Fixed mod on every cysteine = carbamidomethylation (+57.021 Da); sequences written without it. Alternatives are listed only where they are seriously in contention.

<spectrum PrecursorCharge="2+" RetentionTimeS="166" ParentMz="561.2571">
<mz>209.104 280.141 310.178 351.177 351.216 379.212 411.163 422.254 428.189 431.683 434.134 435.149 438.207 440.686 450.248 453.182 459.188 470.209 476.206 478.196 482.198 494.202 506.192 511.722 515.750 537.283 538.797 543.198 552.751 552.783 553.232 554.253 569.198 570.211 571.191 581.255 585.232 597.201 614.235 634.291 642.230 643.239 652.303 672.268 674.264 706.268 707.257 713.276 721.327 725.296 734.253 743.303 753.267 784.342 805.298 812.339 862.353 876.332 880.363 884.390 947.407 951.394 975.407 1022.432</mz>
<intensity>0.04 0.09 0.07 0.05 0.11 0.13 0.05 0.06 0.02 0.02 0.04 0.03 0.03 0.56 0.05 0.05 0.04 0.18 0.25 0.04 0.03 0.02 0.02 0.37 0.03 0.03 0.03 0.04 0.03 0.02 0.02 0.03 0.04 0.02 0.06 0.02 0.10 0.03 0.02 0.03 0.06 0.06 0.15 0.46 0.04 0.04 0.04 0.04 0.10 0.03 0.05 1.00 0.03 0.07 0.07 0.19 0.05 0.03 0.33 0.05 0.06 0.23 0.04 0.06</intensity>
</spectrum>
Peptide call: VAAHASDCYK, probability 99%
PTMs: only the fixed ones; Chemical formula: C47H72N14O16S; Bond coverage: 9 of 9; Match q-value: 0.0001; Observed mass: 1120.500 Da
Fragment ions:
209.104	internal AH
280.141	internal AAH
310.178	y2
351.177	internal AAHA
351.216	a4
379.212	b4
411.163	internal HASD
422.254	a5
431.683	y7-H2O++
434.134	internal ASDC
440.686	y7++
450.248	b5
453.182	y3-NH3
470.209	y3
476.206	y8++
511.722	y9++
537.283	b6
552.751	p-NH3++
585.232	y4
634.291	b7-H2O
652.303	b7
672.268	y5
725.296	y6-H2O
743.303	y6
784.342	a8
812.339	b8
862.353	y7-H2O
880.363	y7
947.407	a9
951.394	y8
975.407	b9
1022.432	y9

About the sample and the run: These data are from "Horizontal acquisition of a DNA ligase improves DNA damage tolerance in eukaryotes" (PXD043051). Sample from Adineta vaga. Digestion of the proteins employed trypsin. Mass spectrometer used: timsTOF Pro.